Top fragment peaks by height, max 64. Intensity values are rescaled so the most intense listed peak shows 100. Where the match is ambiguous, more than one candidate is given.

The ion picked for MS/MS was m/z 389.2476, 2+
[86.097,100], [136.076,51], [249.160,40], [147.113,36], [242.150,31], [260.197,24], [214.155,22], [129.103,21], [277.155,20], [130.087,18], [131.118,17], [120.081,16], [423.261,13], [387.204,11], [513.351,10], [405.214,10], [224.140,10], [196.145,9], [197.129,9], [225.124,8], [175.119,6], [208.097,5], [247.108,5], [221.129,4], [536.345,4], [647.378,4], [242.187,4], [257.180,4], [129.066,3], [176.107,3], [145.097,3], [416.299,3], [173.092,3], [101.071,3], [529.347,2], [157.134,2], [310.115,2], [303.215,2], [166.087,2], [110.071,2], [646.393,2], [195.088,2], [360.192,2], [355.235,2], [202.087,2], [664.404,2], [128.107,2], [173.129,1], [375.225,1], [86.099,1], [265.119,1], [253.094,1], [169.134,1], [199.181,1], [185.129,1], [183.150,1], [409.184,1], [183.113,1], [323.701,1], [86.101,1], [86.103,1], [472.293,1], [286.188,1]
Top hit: GLALYIK
Probability: 0.75
Also possible: LGALYIK 0.10
Fragment assignments under the best match: 147.113 [y(1)], 260.197 [y(2)], 423.261 [y(3)], 536.345 [y(4)], 242.150 [b(3)], 355.235 [b(4)], 129.103 [y(1)-H2O], 130.087 [y(1)-NH3], 242.187 [y(2)-H2O], 224.140 [b(3)-H2O], 214.155 [a(3)], 157.134 [int(LA-CO)], 185.129 [int(LA)], 249.160 [int(LY-CO)], 277.155 [int(LY)], 86.097 [immonium L/I], 136.076 [immonium Y]

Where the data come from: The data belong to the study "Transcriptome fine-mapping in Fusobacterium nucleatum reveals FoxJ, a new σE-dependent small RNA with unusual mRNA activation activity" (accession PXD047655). Sample organism: Fusobacterium nucleatum subsp. nucleatum ATCC 23726. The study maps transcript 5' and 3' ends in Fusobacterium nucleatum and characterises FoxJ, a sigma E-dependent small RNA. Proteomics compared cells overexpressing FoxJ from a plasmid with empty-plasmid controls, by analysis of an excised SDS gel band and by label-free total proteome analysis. Conditions of this sample: strain: ATCC 23726; material: cells; genome: NZ_CP028109.1. The protease here was trypsin. Instrument and fragmentation method: Orbitrap Fusion, HCD.